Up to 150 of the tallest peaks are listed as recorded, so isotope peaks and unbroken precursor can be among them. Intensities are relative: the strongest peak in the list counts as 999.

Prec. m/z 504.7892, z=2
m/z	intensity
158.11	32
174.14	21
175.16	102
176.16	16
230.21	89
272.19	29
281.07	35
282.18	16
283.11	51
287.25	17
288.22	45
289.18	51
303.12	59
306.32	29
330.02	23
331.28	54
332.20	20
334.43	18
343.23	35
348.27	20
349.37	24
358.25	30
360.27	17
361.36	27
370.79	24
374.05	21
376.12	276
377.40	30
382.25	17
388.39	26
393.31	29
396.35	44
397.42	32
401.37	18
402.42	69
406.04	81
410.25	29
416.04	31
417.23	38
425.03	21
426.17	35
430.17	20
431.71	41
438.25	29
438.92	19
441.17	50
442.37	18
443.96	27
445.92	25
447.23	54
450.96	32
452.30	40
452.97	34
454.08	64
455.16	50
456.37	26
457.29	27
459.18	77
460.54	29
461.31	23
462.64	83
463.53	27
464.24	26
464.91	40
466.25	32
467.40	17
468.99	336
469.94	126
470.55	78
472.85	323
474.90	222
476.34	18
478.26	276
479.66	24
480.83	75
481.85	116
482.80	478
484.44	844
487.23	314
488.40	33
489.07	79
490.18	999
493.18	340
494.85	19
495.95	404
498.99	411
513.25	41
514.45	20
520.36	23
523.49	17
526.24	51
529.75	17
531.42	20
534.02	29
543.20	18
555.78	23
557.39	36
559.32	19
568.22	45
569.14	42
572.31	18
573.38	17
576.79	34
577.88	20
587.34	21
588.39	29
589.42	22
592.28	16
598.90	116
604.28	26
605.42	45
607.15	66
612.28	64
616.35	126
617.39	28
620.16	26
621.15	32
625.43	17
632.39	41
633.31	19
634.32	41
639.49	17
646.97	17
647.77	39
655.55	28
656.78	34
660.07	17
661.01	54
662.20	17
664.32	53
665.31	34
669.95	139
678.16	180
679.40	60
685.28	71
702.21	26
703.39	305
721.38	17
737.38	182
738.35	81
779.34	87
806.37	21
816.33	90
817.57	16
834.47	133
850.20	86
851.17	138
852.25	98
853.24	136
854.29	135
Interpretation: (+229.16)-TATLSMR
Probability correct: 0.85
Close rivals: none close
Mods: a TMT 6/10/11-plex tag on the N-terminus; Monoisotopic mass: 1007.5637 Da; Share of listed intensity explained: 13%; Bonds covered: 4 of 6; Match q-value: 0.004; Source protein: BCL2/adenovirus E1B 19 kDa protein-interacting protein 3 (BNIP3, Q12983); Protein positions: 140-146; Precursor neutral mass: 1007.564 Da; Residues the ladder does not order: A2-L4
Ion assignments: y_1-NH3 158.11, y_1 175.16, b_1 331.28, y_3-NH3 376.12, precursor-H2O 2+ 495.95, b_4 616.35, b_4 M+1 617.39, b_5 703.39, b_6-H2O 816.33, b_6 834.47

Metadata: Organism: Homo sapiens. Recorded for this sample: run type: fraction series; material: hiPSC-derived pancreatic endocrine cells and adult pancreatic islets (mixed in TMT pool); extract: basic pH reversed-phase peptide fraction. Digestion was done with trypsin. Precursors were fragmented using CID; instrument: Orbitrap Fusion. The fragment scans are low resolution (about ±0.5 m/z).